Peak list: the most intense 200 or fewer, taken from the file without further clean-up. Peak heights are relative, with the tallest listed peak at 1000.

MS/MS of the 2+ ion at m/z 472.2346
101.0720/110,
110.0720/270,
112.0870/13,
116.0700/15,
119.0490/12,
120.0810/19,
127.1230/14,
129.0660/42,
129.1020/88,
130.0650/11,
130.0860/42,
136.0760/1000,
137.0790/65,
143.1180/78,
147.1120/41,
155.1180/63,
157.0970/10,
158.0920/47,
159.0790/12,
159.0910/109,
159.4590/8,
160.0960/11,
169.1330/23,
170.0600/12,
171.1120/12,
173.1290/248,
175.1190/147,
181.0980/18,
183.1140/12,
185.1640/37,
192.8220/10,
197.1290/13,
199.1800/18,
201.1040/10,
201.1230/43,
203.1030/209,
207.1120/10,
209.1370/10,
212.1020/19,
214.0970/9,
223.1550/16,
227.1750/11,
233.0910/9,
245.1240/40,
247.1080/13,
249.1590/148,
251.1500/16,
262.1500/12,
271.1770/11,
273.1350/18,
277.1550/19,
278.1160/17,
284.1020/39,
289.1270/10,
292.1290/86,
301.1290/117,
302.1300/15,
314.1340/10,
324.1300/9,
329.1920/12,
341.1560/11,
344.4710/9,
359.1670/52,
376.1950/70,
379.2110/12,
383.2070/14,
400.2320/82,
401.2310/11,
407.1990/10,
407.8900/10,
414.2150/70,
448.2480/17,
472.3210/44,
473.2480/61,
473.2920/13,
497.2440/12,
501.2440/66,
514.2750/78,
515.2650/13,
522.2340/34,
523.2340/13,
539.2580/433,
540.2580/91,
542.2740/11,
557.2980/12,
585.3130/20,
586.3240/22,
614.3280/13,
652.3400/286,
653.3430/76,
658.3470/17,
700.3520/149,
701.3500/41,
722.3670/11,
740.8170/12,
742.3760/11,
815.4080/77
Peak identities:
- 175.12: y1 +R
- 262.15: y2 +S
- 376.20: y3 +N
- 539.26: y4 +Y
- 652.34: y5 +L
- 815.41: y6 +Y
- 129.07: b2 +GA
- 292.13: b3 +Y
- 158.09: y1-NH3
- 245.12: y2-NH3
- 359.17: y3-NH3
- 522.23: y4-NH3
- 101.07: a2
- 249.16: int(YL-CO)
- 277.16: int(YL)
- 278.12: int(YN)
- 112.09: R-NH3 immonium
- 136.08: Y immonium
- 137.08: Y immonium isotope
- 523.23: y4-NH3 isotope
- 540.26: y4 isotope
- 653.34: y5 isotope
Match: GAYLYNSR
Est. probability: 0.99
Other contenders: -
Modified residues: none | Precursor mass error: -1.4 ppm | Intensity explained: 52% | Protein: Elongation factor G, mitochondrial (mef1, Q7SH14) | Residues: 439-446 | Neutral mass: 942.455 Da

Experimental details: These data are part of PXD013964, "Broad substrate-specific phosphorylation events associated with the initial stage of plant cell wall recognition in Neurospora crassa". Taxonomy: Neurospora crassa. Experimental condition: strain: FGSC 2489; genotype: wild type; medium: Vogel's salts, pre-grown on 2% sucrose; treatment: glucomannodextrins; dose: 2 mM; time: 2 minute. The protease here was trypsin. Instrument used: Q Exactive.